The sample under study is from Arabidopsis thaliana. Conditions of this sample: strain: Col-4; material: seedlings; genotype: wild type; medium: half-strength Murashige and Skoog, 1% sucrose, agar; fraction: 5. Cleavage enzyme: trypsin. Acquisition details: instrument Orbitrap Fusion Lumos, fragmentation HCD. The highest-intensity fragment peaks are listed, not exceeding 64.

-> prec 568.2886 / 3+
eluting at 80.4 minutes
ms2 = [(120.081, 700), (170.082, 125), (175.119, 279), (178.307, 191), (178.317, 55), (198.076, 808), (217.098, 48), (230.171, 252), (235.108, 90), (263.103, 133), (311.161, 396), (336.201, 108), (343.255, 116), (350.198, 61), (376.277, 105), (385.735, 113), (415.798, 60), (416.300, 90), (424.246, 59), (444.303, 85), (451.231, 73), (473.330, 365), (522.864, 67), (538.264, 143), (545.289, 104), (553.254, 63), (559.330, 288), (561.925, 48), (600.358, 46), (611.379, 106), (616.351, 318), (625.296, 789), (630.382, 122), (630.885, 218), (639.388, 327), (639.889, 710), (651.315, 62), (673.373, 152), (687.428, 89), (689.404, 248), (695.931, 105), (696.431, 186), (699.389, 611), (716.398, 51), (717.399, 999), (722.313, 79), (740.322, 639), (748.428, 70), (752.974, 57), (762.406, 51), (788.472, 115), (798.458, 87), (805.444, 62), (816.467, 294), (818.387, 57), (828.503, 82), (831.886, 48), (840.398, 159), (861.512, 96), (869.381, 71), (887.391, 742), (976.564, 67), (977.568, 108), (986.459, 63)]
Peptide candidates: {"(+229.16)-LTDGTVFDSSFER": "secure"}
Mods: a TMT 6/10/11-plex tag on the N-terminus; Error: +1.6 ppm; Intensity explained: 55%; Bond coverage: 11 of 12; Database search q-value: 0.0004; Neutral mass: 1701.844 Da
Identified fragments:
| m/z | ion |
|---|---|
| 120.081 | immonium F |
| 175.119 | y1 |
| 217.098 | internal SF-H2O |
| 230.171 | tag ion |
| 235.108 | internal SF |
| 263.103 | internal FD |
| 343.255 | b1 |
| 444.303 | b2 |
| 451.231 | y3 |
| 538.264 | y4 |
| 559.330 | b3 |
| 616.351 | b4 |
| 625.296 | y5 |
| 689.404 | a5 |
| 699.389 | b5-H2O |
| 717.399 | b5 |
| 722.313 | y6-H2O |
| 740.322 | y6 |
| 788.472 | a6 |
| 798.458 | b6-H2O |
| 816.467 | b6 |
| 869.381 | y7-H2O |
| 887.391 | y7 |
| 986.459 | y8 |